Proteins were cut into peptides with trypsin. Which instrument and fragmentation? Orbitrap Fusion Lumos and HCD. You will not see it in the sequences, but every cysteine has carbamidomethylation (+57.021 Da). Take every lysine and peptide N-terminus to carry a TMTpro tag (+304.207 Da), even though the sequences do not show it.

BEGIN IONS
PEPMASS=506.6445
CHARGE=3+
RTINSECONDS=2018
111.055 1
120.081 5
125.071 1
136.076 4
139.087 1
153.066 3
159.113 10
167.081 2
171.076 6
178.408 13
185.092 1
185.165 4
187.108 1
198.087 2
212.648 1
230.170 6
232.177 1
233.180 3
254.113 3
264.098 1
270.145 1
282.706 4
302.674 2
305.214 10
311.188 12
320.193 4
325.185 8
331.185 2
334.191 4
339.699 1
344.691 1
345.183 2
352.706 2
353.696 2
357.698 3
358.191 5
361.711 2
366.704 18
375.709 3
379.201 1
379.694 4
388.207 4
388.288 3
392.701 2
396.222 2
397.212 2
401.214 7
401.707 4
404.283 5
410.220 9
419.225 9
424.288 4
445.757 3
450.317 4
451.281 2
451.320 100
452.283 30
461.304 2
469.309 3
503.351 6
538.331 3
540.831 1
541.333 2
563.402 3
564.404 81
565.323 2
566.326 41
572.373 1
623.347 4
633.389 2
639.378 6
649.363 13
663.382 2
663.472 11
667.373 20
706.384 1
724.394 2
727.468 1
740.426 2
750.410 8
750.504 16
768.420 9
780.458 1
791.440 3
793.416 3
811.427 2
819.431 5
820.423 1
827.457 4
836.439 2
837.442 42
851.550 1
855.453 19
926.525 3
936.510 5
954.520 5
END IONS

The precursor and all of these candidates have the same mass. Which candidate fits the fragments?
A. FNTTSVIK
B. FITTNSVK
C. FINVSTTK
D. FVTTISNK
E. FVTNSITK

Chosen: A (FNTTSVIK). Looking at matched b and y ions, we get 12 for A, 2 for B, 2 for C, 2 for D and 2 for E.

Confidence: 0.99
Ions assigned: 120.081 is F immonium, 159.113 is int(SV-CO), 187.108 is int(SV), 282.706 is y(2) 2+, 305.214 is tag ion, 424.288 is a(1), 451.320 is y(1), 452.283 is b(1), 538.331 is a(2), 564.404 is y(2), 566.326 is b(2), 639.378 is a(3), 649.363 is b(3)-H2O, 663.472 is y(3), 667.373 is b(3), 740.426 is a(4), 750.410 is b(4)-H2O, 750.504 is y(4), 768.420 is b(4), 827.457 is a(5), 837.442 is b(5)-H2O, 851.550 is y(5), 855.453 is b(5), 926.525 is a(6), 936.510 is b(6)-H2O, 954.520 is b(6)